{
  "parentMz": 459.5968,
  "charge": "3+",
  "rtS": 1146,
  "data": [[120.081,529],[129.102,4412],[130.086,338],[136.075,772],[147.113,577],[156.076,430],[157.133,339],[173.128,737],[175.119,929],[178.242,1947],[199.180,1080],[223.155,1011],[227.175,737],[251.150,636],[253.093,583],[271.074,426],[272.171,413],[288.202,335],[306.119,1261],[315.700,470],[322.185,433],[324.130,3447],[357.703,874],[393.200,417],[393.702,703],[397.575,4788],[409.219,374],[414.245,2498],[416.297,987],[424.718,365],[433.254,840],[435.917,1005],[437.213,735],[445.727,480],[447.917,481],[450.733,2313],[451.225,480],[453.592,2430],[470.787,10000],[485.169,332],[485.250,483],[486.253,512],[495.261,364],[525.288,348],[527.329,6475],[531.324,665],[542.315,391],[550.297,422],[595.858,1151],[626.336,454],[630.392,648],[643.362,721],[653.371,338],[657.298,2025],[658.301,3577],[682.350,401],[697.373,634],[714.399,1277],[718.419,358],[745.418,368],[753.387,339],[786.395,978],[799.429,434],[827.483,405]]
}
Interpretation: ADHIIIATGGRPR
Conf.: 99%
Monoisotopic mass: 1375.7684 Da
Error: +0.1 ppm
Share of listed intensity explained: 61%
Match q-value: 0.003
Protein: Thioredoxin reductase 2, mitochondrial (TXNRD2, Q9NNW7)
Residues: 181-193
Organism: Homo sapiens
Precursor neutral mass: 1375.769 Da
Peptide ends: one end was not made by the enzyme
Assignments:
- y9++, 470.787
- y10++, 527.329
- y11+++, 397.575
- b3, 324.130
- y8++, 414.245
- prec-H2O+++, 453.592
- y7, 714.399
- b3-H2O, 306.119
- y11++, 595.858
- internal-II-CO, 199.180
- internal-HI-CO, 223.155
- y12+++, 435.917
- y1, 175.119
- y7++, 357.703
- internal-II, 227.175
- b4, 437.213
- y6, 643.362
- internal-HI, 251.150
- y7-NH3, 697.373
- internal-DH, 253.093
- y6-NH3, 626.336
- y6++, 322.185
- b5, 550.297
- y2, 272.171
- y8, 827.483
- y5, 542.315
- a4, 409.219
- y5-NH3, 525.288
- y12++, 653.371

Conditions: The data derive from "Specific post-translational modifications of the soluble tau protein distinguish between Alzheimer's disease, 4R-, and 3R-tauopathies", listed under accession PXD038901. organism=Homo sapiens. The sample: material: post mortem brain cortex. Digested with trypsin. The peptide ions were fragmented by HCD; the mass spectrometer was Orbitrap Fusion Lumos.